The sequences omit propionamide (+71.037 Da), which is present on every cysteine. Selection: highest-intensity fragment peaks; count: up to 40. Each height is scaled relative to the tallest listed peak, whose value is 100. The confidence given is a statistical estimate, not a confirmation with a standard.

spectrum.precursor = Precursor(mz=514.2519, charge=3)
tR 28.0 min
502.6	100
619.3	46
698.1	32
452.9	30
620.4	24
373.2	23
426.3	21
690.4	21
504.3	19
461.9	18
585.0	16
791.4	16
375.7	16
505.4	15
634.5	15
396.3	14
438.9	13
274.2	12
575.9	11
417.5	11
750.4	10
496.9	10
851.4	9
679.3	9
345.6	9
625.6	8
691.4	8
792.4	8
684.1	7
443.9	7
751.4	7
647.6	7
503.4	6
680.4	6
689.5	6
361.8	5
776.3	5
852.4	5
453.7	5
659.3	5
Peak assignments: y5+ = 619.3, y13-H2O++ = 698.1, b9-H2O++ = 452.9, y5+ M+1 = 620.4, y3+ = 373.2, b8++ = 426.3, y6+ = 690.4, y4+ = 504.3, b9++ = 461.9, b11++ = 585.0, y7+ = 791.4, b7++ = 375.7, b12++ = 634.5, y7++ = 396.3, y2+ = 274.2, b11-H2O++ = 575.9, b7+ = 750.4, b8+ = 851.4, b6+ = 679.3, y6+ M+1 = 691.4, y7+ M+1 = 792.4, b13++ = 684.1, b8+ M+1 = 852.4
Sequences that fit:
* KTGYNDATADMVVR - 0.99
PTMs: none
Elemental formula: C64H105N19O23S
Monoisotopic mass: 1539.7351 Da
Explained intensity: 64%

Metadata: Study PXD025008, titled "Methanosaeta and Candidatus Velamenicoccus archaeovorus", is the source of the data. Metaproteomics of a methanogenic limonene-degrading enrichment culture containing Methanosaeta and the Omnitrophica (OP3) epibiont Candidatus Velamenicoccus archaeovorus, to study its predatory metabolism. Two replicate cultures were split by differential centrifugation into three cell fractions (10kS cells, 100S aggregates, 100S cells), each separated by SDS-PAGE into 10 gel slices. Differential ultracentrifugation (10 000 S and 100 S), protein extraction, SDS-PAGE with 10 slices per lane, in-gel trypsin digestion, C18 ZipTip cleanup, Easy-nLC II nano-HPLC with LTQ Orbitrap Velos MS/MS. Recorded for this sample: run type: fraction series; organism: Methanosaeta and Candidatus Velamenicoccus archaeovorus (enrichment culture); material: cells; medium: methanogenic medium with limonene as carbon source; fraction: gel slice 02. Protease used: trypsin. Instrument: LTQ Orbitrap Velos; fragmentation: CID. Fragment m/z values are accurate only to about 0.5.